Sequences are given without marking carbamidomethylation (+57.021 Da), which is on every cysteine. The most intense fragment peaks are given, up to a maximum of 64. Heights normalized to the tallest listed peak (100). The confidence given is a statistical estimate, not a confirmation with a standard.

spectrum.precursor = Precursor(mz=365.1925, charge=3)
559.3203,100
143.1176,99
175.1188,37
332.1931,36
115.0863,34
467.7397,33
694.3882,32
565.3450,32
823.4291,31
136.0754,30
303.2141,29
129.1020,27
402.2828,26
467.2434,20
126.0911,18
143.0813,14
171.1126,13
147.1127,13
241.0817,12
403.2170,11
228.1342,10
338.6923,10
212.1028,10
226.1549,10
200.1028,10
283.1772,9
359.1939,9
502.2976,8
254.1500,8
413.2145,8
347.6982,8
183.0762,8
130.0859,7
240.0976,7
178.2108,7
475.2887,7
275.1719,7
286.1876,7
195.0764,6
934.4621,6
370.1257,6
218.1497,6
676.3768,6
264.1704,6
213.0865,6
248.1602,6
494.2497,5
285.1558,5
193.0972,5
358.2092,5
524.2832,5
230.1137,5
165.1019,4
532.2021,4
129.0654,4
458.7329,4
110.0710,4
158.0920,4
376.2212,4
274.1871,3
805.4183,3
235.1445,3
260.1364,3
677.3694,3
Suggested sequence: AAQEEYVKR, very strong, 99%
Modified residues: none | Molecular formula: C47H76N14O16 | Calculated mass: 1092.5564 Da | Matched intensity: 43% | Cleavages seen: 7 of 8 | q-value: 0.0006 | Protein: Fructose-bisphosphate aldolase A (ALDOA, P04075) | Neutral mass: 1092.556 Da
Fragment assignments: a2 at 115.0863 | immonium Y at 136.0754 | b2 at 143.0813 | y1-NH3 at 158.0920 | y1 at 175.1188 | int AQ at 200.1028 | y4²⁺ at 283.1772 | y2-NH3 at 286.1876 | y2 at 303.2141 | y5-H2O²⁺ at 338.6923 | y5²⁺ at 347.6982 | y3 at 402.2828 | y6-H2O²⁺ at 403.2170 | y7-H2O²⁺ at 467.2434 | y7-NH3²⁺ at 467.7397 | y4 at 565.3450 | y5-H2O at 676.3768 | y5 at 694.3882 | y6-H2O at 805.4183 | y6 at 823.4291 | y7-NH3 at 934.4621

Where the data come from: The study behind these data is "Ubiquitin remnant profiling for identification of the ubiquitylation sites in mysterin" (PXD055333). The specimen is from Homo sapiens. Experimental condition: strain: HEK293T; material: cells; genotype: mysterin RZ finger mutant (H4509A) overexpression; extract: K-ε-GG ubiquitin remnant peptide enrichment. Digestion protease: trypsin. Fragmentation by HCD; spectra measured on Orbitrap Fusion Lumos.